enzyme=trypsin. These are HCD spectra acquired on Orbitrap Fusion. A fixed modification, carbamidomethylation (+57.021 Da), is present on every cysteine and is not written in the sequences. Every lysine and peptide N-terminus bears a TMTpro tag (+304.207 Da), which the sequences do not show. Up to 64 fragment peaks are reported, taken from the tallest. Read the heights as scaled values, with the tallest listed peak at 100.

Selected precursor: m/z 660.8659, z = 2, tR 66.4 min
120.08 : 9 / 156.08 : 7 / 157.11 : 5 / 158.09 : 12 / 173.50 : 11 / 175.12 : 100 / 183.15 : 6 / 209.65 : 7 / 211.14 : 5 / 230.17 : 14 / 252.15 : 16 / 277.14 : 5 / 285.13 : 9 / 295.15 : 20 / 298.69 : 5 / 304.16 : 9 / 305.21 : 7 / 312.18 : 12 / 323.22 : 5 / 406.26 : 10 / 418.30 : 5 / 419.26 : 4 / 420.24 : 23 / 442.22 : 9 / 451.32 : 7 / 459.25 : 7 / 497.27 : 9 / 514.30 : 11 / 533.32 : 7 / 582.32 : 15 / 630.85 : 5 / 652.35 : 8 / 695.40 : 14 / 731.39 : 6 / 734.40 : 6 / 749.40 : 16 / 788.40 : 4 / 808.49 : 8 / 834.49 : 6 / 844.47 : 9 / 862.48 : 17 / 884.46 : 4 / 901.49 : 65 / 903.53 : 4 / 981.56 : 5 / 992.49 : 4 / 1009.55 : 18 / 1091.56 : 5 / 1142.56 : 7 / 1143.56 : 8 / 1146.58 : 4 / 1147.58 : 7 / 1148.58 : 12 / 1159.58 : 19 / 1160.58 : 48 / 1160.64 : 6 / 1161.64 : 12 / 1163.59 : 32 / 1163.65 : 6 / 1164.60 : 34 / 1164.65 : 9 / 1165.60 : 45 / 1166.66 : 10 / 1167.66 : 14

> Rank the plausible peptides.
1. DLESLFHR (prob. 99%)

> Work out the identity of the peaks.
imm. F = 120.08, y1-H2O = 157.11, y1-NH3 = 158.09, y1 = 175.12, int(FH) = 285.13, y2-NH3 = 295.15, tag ion = 305.21, y2 = 312.18, b1 = 420.24, y3-NH3 = 442.22, y3 = 459.25, b2 = 533.32, parent-NH3 2+ = 652.35, b4-H2O = 731.39, b4 = 749.40, y6 = 788.40, a5 = 834.49, b5-H2O = 844.47, b5 = 862.48, y7-NH3 = 884.46, y7 = 901.49, a6 = 981.56, b6 = 1009.55

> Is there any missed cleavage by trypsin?
No missed sites.

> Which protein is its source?
Lamin B2 (Lmnb2, D3ZLC1), residues 147 to 154.